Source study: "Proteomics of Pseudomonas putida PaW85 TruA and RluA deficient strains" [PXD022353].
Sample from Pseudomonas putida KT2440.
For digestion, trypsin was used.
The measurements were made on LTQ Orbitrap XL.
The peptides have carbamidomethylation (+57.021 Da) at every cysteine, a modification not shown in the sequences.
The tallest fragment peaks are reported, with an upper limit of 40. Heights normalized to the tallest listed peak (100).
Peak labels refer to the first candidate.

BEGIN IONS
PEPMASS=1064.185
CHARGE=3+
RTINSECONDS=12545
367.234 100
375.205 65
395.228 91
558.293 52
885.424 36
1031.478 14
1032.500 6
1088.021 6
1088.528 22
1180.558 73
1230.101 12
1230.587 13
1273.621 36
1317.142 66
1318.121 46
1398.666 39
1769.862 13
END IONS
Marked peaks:
- y14, 1769.86
- y14²⁺, 885.42
- y16²⁺ +YE, 1031.48
- y17²⁺ +L, 1088.02
- y19²⁺ +GQ, 1180.56
- y20²⁺ +V, 1230.10
- y21²⁺ +S, 1273.62
- y22²⁺ +S, 1317.14
- y23²⁺ +Y, 1398.67
- b4, 395.23
- b5 +Y, 558.29
- a4, 367.23
First choice: (-17.03)-QLGIYSSVGQLYEPVDKDQVMFYREDK [fairly high, 90%]
Formula: C144H216N34O46S; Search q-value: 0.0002; Protein match: Pyruvate dehydrogenase E1 component (aceE, Q88QZ5); Neutral mass: 3189.533 Da